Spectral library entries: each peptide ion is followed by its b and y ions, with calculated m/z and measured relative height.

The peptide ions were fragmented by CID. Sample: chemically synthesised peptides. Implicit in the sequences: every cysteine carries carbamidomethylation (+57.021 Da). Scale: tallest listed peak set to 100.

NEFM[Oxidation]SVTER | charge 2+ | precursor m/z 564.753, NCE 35
175.12	2	y1
244.09	24	b2
304.16	7	y2
369.68	2	y6(2+)
391.16	21	b3
405.21	40	y3
443.21	27	y7(2+)
504.28	8	y4
507.73	5	y8(2+)
538.20	23	b4
591.31	37	y5
625.23	2	b5
724.30	8	b6
738.35	38	y6
825.34	3	b7
885.41	100	y7
954.39	2	b8

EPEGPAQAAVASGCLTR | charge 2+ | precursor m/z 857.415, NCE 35
276.17	3	y2
389.25	4	y3
549.28	6	y4
581.26	3	b6
606.30	27	y5
651.34	7	y13(2+)
679.85	15	y14(2+)
693.33	48	y6
709.32	2	b7
744.37	11	y15(2+)
764.37	100	y7
780.35	3	b8
792.89	4	y16(2+)
863.44	25	y8
934.48	48	y9
950.46	6	b10
1005.51	53	y10
1021.49	4	b11
1108.53	2	b12
1133.57	28	y11
1204.61	2	y12
1301.66	5	y13
1358.68	5	y14

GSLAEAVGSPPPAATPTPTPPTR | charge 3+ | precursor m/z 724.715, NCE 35
329.18	4	b4
334.69	2	y6(2+)
385.21	46	y7(2+)
433.74	11	y8(2+)
458.22	5	b5
470.27	4	y4
484.26	5	y9(2+)
529.26	16	b6
628.33	81	b7
652.35	7	y13(2+)
668.37	11	y6
685.35	39	b8
700.88	88	y14(2+)
744.40	26	y15(2+)
772.38	100	b9
822.44	25	y17(2+)
857.96	14	y18(2+)
866.47	14	y8
869.44	2	b10
922.48	7	y19(2+)
1306.66	4	b15

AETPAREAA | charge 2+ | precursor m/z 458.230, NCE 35
161.09	8	y2
201.09	32	b2
259.14	2	y5(2+)
290.13	2	y3
302.13	43	b3
307.67	12	y6(2+)
313.67	5	b6(2+)
358.19	22	y7(2+)
378.19	16	b7(2+)
399.19	9	b4
413.71	100	b8(2+)
422.71	11	y8(2+)
446.24	15	y4
470.22	1	b5
517.27	2	y5
614.33	82	y6
626.33	2	b6
715.37	46	y7
755.37	9	b7
826.41	2	b8

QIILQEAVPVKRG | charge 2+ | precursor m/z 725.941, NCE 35
232.14	2	y2
242.15	7	b2
355.23	10	b3
360.24	4	y3
459.30	2	y4
468.32	7	b4
492.29	3	y9(2+)
548.83	15	y10(2+)
556.36	100	y5
596.38	7	b5
605.37	19	y11(2+)
610.37	1	b11(2+)
655.42	25	y6
661.91	5	y12(2+)
688.42	10	b12(2+)
796.46	12	b7
855.50	37	y8
895.52	18	b8
983.56	39	y9
1096.65	23	y10
1209.73	2	y11

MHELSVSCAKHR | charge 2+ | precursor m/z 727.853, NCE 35
269.11	60	b2
312.18	43	y2
392.69	2	b7(2+)
398.15	61	b3
440.27	13	y3
472.70	5	b8(2+)
511.31	34	y4
529.28	5	y9(2+)
572.27	2	b10(2+)
593.80	25	y10(2+)
598.27	15	b5
640.80	18	b11(2+)
662.33	56	y11(2+)
671.34	29	y5
697.33	97	b6
758.37	83	y6
784.37	8	b7
857.44	48	y7
944.47	100	y8
1015.43	11	b9
1057.56	74	y9
1143.53	23	b10
1186.60	66	y10
1280.59	4	b11
1323.66	4	y11

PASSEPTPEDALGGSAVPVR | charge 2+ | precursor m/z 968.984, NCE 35
343.16	2	b4
371.24	23	y3
470.31	4	y4
472.20	15	b5
541.35	2	y5
628.38	2	y6
634.34	7	y13(2+)
670.30	5	b7
685.40	5	y7
733.39	7	y15(2+)
742.42	18	y8
841.42	1	y17(2+)
855.50	6	y9
884.94	3	y18(2+)
896.40	3	b9
920.46	1	y19(2+)
926.54	18	y10
1011.43	10	b10
1041.57	7	y11
1082.46	2	b11
1170.61	1	y12
1195.55	5	b12
1252.57	2	b13
1267.66	50	y13
1368.71	6	y14
1465.76	100	y15
1467.66	4	b16
1566.73	23	b17
1594.81	3	y16
1681.84	3	y17
1762.85	2	b19

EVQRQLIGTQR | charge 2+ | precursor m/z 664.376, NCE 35
287.67	1	y5(2+)
303.18	4	y2
357.18	1	b3
377.71	2	b6(2+)
404.23	5	y3
434.26	1	b7(2+)
461.25	50	y4
462.77	6	b8(2+)
486.29	7	y8(2+)
513.28	15	b4
550.32	6	y9(2+)
574.33	29	y5
599.85	100	y10(2+)
641.34	7	b5
687.41	23	y6
754.42	17	b6
815.47	37	y7
867.50	40	b7
924.53	9	b8
1025.57	8	b9
1153.63	20	b10

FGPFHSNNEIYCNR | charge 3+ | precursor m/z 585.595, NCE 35
289.16	2	y2
306.63	10	y4(2+)
363.17	6	y5(2+)
427.69	1	y6(2+)
449.19	20	y3
451.20	5	b8(2+)
484.72	4	y7(2+)
515.72	41	b9(2+)
541.74	1	y8(2+)
572.26	63	b10(2+)
612.26	100	y4
653.80	8	b11(2+)
725.34	40	y5
727.32	4	y11(2+)
733.81	2	b12(2+)
775.84	16	y12(2+)
787.35	2	b7
804.35	10	y13(2+)
854.38	4	y6
901.40	2	b8
968.43	1	y7
1030.44	12	b9
1143.52	4	b10

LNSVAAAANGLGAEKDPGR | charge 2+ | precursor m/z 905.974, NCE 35
315.17	2	b3
329.19	61	y3
414.23	3	b4
444.22	6	y4
471.75	2	y9(2+)
485.27	3	b5
500.26	3	y10(2+)
556.31	12	b6
557.29	6	y11(2+)
572.32	9	y5
627.35	4	b7
628.32	2	y13(2+)
663.84	9	y14(2+)
684.37	3	b15(2+)
698.38	3	b8
699.36	6	y15(2+)
701.36	8	y6
748.89	3	y16(2+)
772.39	17	y7
790.41	6	b17(2+)
792.41	8	y17(2+)
812.43	7	b9
818.92	8	b18(2+)
829.42	16	y8
849.43	7	y18(2+)
869.45	10	b10
942.50	4	y9
982.53	2	b11
999.52	9	y10
1039.55	1	b12
1110.59	2	b13
1113.56	16	y11
1184.60	24	y12
1239.63	8	b14
1255.64	17	y13
1326.68	9	y14
1367.73	3	b15
1397.71	7	y15
1482.75	100	b16
1583.81	2	y17
1636.83	3	b18